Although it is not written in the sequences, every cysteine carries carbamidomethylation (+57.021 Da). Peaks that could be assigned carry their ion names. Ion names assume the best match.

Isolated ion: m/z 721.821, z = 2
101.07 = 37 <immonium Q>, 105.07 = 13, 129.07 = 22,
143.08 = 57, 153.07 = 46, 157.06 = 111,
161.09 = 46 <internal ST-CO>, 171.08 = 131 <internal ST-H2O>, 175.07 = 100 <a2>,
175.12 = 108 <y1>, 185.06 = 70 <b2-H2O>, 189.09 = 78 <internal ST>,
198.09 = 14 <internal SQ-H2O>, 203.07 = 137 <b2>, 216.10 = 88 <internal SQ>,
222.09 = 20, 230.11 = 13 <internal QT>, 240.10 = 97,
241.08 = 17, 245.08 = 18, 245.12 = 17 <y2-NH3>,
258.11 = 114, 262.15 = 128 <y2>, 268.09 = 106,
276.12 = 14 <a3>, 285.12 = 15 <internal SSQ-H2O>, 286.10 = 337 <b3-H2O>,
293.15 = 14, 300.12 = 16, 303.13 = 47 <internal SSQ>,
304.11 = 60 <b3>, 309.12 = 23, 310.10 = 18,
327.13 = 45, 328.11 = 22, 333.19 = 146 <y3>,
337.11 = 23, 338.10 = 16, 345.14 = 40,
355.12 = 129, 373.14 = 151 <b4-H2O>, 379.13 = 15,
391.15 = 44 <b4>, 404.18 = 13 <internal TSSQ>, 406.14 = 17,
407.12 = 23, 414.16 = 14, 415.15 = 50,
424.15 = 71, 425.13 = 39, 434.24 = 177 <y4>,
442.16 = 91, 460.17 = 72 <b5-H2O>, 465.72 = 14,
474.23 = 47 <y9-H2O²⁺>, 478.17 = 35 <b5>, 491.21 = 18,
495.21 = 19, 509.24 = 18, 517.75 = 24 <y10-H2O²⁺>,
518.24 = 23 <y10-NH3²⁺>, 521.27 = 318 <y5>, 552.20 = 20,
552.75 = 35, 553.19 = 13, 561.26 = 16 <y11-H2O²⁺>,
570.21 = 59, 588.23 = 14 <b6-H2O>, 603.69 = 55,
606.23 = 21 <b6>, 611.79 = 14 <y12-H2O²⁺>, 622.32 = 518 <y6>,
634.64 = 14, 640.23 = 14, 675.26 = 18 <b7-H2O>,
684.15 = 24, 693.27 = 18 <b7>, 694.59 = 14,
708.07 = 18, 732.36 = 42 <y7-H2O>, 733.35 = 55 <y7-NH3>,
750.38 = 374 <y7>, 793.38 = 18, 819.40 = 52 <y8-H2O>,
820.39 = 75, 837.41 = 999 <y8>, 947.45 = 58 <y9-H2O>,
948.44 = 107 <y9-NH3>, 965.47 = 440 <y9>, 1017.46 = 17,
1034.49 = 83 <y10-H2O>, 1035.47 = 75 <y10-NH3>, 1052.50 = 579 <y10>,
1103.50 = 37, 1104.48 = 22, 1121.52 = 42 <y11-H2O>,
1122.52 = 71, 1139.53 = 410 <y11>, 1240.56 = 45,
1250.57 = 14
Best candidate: N[Deamidated]STSSQSQTSTASR, probability 0.99
Molecular formula: C53H91N19O28 | Cleavages seen: 12 of 13 | Source protein: Pre-mRNA 3'-end-processing factor FIP1 (Fip1l1, Q9D824) | Position in protein: 249-262 | Organism: Mus musculus | Residues whose order the peaks leave open: N1-S2

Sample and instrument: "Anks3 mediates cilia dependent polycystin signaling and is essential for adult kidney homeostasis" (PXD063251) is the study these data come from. The material is from Mus musculus. Sample details: strain: Pkd1 flox/flox; Pax8rtTA; TetOCre; material: primary kidney cell culture; extract: anti-Anks3 immunoprecipitate, 75 kDa gel band. Digestion protease: trypsin. For these measurements the instrument was Q Exactive Plus.